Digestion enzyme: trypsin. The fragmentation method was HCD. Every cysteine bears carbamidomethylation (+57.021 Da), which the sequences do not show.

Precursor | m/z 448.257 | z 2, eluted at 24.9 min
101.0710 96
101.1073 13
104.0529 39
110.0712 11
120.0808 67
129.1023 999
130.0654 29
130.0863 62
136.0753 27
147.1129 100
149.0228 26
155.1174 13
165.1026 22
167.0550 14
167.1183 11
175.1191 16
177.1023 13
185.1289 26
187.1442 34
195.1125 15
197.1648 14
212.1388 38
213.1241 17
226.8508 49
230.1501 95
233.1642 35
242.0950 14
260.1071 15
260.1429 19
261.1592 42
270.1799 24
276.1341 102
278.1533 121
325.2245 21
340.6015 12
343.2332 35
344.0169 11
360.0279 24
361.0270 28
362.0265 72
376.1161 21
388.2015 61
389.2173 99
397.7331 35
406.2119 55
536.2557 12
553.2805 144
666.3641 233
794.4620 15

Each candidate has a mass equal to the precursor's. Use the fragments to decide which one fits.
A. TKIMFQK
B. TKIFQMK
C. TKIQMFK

Answer: B
b and y ions matched to peaks: 7 for A, 9 for B and 7 for C.

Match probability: 0.99
What each peak is:
101.07  imm(Q)
101.11  imm(K)
104.05  imm(M)
120.08  imm(F)
129.10  y1-H2O
130.09  y1-NH3
147.11  y1
212.14  b2-H2O
213.12  b2-NH3
230.15  b2
260.14  y2-H2O
278.15  y2
325.22  b3-H2O
343.23  b3
388.20  y3-H2O
389.22  y6-NH3++
397.73  y6++
406.21  y3
536.26  y4-NH3
553.28  y4
666.36  y5
794.46  y6